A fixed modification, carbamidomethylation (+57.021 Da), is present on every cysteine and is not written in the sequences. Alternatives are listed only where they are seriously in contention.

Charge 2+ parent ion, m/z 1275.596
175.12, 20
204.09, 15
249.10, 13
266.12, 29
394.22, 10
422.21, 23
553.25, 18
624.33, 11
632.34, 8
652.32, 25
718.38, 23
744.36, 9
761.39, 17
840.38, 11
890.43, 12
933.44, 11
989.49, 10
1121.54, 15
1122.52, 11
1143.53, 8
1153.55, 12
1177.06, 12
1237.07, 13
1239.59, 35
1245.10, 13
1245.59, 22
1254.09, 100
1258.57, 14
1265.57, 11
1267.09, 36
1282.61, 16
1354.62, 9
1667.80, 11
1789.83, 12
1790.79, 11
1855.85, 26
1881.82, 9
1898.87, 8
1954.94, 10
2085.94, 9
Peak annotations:
- 175.12: y1+ +R
- 718.38: y6+
- 890.43: y8+ +GD
- 989.49: y9+ +V
- 1239.59: y11+ +SY
- 1354.62: y12+ +D
- 1898.87: y17+
- 266.12: b2+ +HQ
- 422.21: b4+ +GV
- 553.25: b5+ +M
- 652.32: b6+ +V
- 840.38: b8+ +GM
- 1881.82: y17-NH3+
- 249.10: b2-NH3+
- 394.22: a4+
- 624.33: a6+
- 1267.09: p-NH3++
Leading candidate: HQGVMVGMGQK(+43.01)DSYVGDEAQSKR, 65%; HQGVMVGMGQKDSYVGDEAQSK(+43.01)R, 20%
Measured neutral mass: 2549.177 Da

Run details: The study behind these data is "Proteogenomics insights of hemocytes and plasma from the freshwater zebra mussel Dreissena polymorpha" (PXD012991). Origin (species): Dreissena polymorpha. Peptides were produced with trypsin as the protease. MS used: Q Exactive.